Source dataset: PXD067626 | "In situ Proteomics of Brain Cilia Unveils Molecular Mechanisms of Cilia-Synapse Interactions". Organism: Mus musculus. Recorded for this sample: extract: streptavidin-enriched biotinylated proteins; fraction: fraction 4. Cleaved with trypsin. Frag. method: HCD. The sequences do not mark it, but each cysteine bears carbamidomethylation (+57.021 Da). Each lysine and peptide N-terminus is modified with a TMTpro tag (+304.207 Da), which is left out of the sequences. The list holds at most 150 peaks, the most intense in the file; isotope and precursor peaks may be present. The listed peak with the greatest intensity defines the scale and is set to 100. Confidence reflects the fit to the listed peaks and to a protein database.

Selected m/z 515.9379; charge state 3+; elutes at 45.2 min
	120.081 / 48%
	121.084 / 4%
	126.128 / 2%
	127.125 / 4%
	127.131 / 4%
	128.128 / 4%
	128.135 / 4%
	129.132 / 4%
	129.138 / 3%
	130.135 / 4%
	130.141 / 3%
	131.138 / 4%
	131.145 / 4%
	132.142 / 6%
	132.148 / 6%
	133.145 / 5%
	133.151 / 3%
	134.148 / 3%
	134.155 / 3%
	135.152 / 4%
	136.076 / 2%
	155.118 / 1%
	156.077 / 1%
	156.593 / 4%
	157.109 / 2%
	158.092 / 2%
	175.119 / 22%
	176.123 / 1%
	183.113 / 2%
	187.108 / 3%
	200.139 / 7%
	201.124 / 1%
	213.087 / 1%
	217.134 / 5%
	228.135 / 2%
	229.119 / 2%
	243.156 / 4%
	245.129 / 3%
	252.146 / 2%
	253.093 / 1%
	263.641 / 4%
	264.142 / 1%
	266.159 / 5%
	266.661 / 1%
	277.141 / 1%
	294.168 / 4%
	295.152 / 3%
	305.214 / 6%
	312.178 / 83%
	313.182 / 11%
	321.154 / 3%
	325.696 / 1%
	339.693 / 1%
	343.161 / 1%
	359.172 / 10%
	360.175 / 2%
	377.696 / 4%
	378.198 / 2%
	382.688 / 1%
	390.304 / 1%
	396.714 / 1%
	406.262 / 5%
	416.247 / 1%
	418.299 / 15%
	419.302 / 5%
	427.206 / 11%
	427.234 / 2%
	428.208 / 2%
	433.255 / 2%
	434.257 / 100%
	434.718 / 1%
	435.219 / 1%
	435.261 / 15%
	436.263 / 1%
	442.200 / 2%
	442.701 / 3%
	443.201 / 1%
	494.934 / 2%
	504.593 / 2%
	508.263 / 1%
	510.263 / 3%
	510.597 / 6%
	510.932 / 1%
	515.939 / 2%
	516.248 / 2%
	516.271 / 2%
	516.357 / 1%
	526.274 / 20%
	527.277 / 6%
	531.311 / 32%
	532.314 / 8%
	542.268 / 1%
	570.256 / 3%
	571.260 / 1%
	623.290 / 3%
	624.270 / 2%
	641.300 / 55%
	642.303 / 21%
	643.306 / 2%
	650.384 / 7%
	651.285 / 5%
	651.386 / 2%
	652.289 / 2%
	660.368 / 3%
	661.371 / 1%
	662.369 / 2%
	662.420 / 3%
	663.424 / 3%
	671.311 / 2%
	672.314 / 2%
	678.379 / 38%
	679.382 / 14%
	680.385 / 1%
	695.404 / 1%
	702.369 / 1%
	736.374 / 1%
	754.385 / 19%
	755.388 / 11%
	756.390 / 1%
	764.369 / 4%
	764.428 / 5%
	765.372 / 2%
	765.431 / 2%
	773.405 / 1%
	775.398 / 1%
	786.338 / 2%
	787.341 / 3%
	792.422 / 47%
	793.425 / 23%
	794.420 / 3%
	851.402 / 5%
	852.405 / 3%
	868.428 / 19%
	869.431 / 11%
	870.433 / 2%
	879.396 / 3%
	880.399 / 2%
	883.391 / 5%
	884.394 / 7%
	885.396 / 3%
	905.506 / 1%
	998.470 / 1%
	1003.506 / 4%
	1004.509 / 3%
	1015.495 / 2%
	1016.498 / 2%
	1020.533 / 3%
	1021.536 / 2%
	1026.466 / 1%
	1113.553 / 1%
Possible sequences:
* EPFNIDVDHR (prob. 99%)
Mods: only the fixed ones | Elemental formula: C62[13C]7H105N17[15N]2O21 | Monoisotopic mass: 1544.7908 Da | Explained intensity: 86% | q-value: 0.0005 | Taxon: Mus musculus | Observed mass: 1544.792 Da
Annotation: b1 (434.257), y2 (312.178), y5 (641.300), Imm-F (120.081), b4 (792.422), b3 (678.379), b2 (531.311), b4 iso1 (793.425), y1 (175.119), y5 iso1 (642.303), y4 (526.274), y6 (754.385), y7 (868.428), b1 iso1 (435.261), b3 iso1 (679.382), y7 iso1 (869.431), y3 (427.206), y2 iso1 (313.182), y6 iso1 (755.388), int(PFN) (359.172), b2 iso1 (532.314), int(NI-CO) (200.139), a3 (650.384), tag reporter (132.148), whole tag (305.214), y4 iso1 (527.277), tag reporter (132.142), int(PF-CO) (217.134), tag reporter (133.145), a1 (406.262), y7-NH3 (851.402), a4 (764.428), tag reporter (130.135), tag reporter (129.132), y4++ (263.641), y6++ (377.696), y2-H2O (294.168), tag reporter (131.138), tag reporter (127.131), Imm-F iso1 (121.084), tag reporter (135.152), tag reporter (128.135), tag reporter (128.128), y2++ (156.593), tag reporter (131.145), tag reporter (127.125), b6-NH3 (1003.506), tag reporter (134.155), tag reporter (130.141), y5++ (321.154), tag reporter (129.138), tag reporter (133.151), p-NH3+++ (510.263), tag reporter (134.148), b6 (1020.533), y7-NH3 iso1 (852.405), int(PF) (245.129), y2-NH3 (295.152), y5-H2O (623.290), b3-H2O (660.368), b6-NH3 iso1 (1004.509), a3 iso1 (651.386), p+++ iso1 (516.271), tag reporter (126.128), y3 iso1 (428.208), y6++ iso1 (378.198), int(PFN) iso1 (360.175), y5 iso2 (643.306), int(ID) (229.119), int(NI) (228.135), y5-NH3 (624.270), y1-NH3 (158.092), p+++ (515.939), y8 (1015.495), b6 iso1 (1021.536), a4 iso1 (765.431), y8 iso1 (1016.498), y7 iso2 (870.433), y1-H2O (157.109), y7++ (434.718), int(DH) (253.093), y8-NH3 (998.470), p++ (773.405), y4-H2O (508.263), y6-H2O (736.374), int(NID) (343.161), b4-NH3 (775.398), y6 iso2 (756.390), b3-H2O iso1 (661.371), b3 iso2 (680.385), y7++ iso1 (435.219), int(ID-CO) (201.124), y4++ iso1 (264.142), y1 iso1 (176.123), b5 (905.506), b1 iso2 (436.263)